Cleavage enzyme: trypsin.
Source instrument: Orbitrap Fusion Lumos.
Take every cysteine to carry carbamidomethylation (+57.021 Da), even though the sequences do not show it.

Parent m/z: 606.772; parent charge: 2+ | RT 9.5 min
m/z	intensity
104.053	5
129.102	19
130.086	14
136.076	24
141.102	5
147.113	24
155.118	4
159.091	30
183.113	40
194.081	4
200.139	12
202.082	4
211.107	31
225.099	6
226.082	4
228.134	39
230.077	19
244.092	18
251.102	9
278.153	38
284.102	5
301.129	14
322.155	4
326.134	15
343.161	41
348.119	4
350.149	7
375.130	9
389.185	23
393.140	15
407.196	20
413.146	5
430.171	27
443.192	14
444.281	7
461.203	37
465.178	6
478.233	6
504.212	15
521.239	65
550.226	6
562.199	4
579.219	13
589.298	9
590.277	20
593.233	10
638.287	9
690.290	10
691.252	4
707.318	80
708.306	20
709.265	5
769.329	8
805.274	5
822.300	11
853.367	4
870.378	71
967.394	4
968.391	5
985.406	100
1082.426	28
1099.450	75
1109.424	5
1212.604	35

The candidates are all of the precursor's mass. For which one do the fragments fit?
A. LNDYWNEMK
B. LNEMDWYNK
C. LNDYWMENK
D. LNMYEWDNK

Option A: LNDYWNEMK.

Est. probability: 99%
Annotated peaks:
104.053,M immonium
129.102,y1-H2O
130.086,y1-NH3
136.076,Y immonium
147.113,y1
159.091,W immonium
200.139,a2
202.082,ND-CO internal
211.107,b2-NH3
226.082,NE-H2O internal
228.134,b2
230.077,ND internal
244.092,NE internal
278.153,y2
301.129,WN internal
322.155,YW-CO internal
326.134,b3-NH3
343.161,b3
350.149,YW internal
375.130,NEM internal
389.185,y3-H2O
393.140,NDY internal
407.196,y3
430.171,WNE internal
465.178,DYW internal
504.212,y4-NH3
521.239,y4
550.226,y8++
579.219,NDYW internal
593.233,YWNE internal
690.290,y5-NH3
707.318,y5
870.378,y6
967.394,y7-H2O
985.406,y7
1082.426,y8-NH3
1099.450,y8